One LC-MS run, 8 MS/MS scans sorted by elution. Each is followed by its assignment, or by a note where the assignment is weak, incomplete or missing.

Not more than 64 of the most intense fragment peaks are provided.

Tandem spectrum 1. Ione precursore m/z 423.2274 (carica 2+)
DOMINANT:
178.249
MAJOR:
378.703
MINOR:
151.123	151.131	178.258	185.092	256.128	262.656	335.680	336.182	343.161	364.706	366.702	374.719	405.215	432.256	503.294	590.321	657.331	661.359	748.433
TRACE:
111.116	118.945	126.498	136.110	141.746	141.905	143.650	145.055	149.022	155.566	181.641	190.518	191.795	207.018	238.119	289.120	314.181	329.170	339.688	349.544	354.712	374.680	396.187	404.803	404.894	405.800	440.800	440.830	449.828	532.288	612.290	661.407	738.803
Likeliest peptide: SPASASRVA
Certainty: 99%
PTMs: none | Bonds covered: 6 of 8 | Stretches of unproven order: S1-P2, S6-R7
Fragment matches:
432.256  y4
503.294  y5
590.321  y6
661.359  y7
185.092  b2
256.128  b3
343.161  b4
657.331  b7
329.170  b7^2
378.703  b8^2
238.119  b3-H2O
396.187  b5-H2O

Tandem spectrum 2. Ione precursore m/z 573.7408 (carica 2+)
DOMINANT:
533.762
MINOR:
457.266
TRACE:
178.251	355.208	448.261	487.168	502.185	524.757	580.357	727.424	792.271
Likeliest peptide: unidentified

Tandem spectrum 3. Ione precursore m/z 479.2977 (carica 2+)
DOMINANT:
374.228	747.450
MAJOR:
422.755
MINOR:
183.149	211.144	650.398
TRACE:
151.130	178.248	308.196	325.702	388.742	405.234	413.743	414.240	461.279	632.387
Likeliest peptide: LPPPPALRP
Certainty: 55%
Runners-up: LPPPPPALR, probability 10%; LPPPRPPLA, probability 10%; LPPPAPPRL, probability 10%
The fragments do not clearly separate these candidates.
Fragment matches for the leading candidate:
650.398  y6
325.702  y6^2
747.450  y7
374.228  y7^2
422.755  y8^2
211.144  b2
308.196  b3
414.240  y8-NH3^2
183.149  a2
632.387  PPPALR internal

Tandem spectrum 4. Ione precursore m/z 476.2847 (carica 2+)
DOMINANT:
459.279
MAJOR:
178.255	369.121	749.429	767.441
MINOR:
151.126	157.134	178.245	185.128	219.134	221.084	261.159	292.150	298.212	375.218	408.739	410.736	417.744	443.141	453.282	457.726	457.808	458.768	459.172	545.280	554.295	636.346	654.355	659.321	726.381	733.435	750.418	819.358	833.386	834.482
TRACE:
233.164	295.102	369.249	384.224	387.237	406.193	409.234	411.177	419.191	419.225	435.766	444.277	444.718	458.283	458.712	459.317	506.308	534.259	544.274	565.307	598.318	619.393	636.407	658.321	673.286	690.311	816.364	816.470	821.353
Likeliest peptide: AILAHLNTV
Certainty: 99%
PTMs: none | Bonds covered: 7 of 8 | Stretches of unproven order: A1-I2
Fragment matches:
219.134  y2
654.355  y6
767.441  y7
384.224  y7^2
185.128  b2
298.212  b3
369.249  b4
506.308  b5
619.393  b6
733.435  b7
834.482  b8
417.744  b8^2
565.307  y5-H2O
636.346  y6-H2O
749.429  y7-H2O
750.418  y7-NH3
375.218  y7-H2O^2
816.470  b8-H2O
408.739  b8-H2O^2
409.234  b8-NH3^2
157.134  a2

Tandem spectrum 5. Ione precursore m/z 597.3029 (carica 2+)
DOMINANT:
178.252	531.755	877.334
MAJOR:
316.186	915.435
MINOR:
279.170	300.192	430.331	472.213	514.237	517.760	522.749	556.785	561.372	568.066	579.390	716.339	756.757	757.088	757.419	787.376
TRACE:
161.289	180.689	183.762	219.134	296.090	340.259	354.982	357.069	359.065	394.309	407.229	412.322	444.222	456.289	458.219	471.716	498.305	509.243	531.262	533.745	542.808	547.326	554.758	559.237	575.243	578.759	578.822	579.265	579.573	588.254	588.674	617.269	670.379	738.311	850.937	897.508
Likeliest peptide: SPREM[+15.9949]VAQFL
Certainty: 90%
PTMs: oxidation on M5 | Bonds covered: 5 of 9 | Stretches of unproven order: S1-M5
Fragment matches:
279.170  y2
407.229  y3
617.269  b5
716.339  b6
787.376  b7
915.435  b8
458.219  b8^2
531.755  b9^2
522.749  b9-H2O^2

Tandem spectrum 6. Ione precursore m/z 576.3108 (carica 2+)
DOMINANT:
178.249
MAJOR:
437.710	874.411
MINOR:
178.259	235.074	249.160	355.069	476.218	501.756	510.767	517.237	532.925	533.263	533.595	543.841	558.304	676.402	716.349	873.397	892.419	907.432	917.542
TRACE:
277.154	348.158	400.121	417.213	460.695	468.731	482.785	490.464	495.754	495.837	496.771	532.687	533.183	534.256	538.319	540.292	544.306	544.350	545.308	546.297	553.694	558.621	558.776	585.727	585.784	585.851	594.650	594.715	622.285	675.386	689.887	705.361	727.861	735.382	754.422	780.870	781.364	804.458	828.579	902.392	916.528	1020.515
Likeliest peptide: unassigned

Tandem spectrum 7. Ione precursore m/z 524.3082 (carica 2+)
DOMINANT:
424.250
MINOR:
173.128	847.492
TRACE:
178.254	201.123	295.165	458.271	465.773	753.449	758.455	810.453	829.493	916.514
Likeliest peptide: SLPDIKVYL
Certainty: 90%
PTMs: none | Bonds covered: 3 of 8 | Stretches of unproven order: S1-L2, P3-V7
Fragment matches:
295.165  y2
847.492  y7
424.250  y7^2
201.123  b2
753.449  b7
916.514  b8
173.128  a2

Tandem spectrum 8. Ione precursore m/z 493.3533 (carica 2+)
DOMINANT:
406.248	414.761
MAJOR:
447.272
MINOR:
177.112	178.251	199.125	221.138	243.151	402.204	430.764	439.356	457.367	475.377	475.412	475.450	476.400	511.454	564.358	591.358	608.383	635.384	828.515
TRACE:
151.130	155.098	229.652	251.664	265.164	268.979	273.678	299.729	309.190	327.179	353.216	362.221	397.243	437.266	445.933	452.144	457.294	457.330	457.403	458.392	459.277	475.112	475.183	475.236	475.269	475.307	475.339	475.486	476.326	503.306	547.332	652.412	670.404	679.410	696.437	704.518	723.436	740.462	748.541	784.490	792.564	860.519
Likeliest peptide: none found

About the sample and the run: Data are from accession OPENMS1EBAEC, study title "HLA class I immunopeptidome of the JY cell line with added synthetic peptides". The analysed material came from Homo sapiens. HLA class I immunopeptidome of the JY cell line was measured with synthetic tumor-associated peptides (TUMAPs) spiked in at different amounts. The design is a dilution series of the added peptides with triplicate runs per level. Sample conditions: strain: JY cell line. Data were acquired on peptides that had not been treated with a protease. Fragmentation type: CID.